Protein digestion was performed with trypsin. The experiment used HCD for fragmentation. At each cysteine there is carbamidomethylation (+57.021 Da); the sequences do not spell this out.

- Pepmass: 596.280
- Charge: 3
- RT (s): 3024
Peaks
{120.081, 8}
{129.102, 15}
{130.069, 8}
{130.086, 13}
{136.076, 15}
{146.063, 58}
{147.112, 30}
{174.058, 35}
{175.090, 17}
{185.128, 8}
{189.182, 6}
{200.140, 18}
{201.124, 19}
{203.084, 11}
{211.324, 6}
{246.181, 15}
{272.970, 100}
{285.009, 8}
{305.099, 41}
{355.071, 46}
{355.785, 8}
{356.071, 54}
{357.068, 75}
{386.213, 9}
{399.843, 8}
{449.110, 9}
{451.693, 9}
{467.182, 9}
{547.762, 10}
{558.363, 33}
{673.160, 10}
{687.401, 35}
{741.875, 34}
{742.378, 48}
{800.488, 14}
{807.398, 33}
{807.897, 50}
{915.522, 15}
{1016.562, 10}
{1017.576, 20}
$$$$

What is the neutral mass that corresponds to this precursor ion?
Neutral mass = 3 × (m/z − 1.00728) = 1785.818 Da.

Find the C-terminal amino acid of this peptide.
Lysine (K).

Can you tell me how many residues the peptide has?
15 residues long.

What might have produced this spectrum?
[+42.0106]-MMAEEHTDLEAQIVK, 99%

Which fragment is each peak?
mz,ion
129.102,y1-H2O
130.086,y1-NH3
146.063,a1
147.112,y1
174.058,b1
246.181,y2
305.099,b2
558.363,y5
687.401,y6
741.875,y13²⁺
742.378,y13²⁺ M+1
800.488,y7
807.398,y14²⁺
807.897,y14²⁺ M+1
915.522,y8
1016.562,y9

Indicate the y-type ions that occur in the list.
y1, y2, y5, y6, y7, y8, y9, y13 and y14.

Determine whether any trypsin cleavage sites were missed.
No site was missed.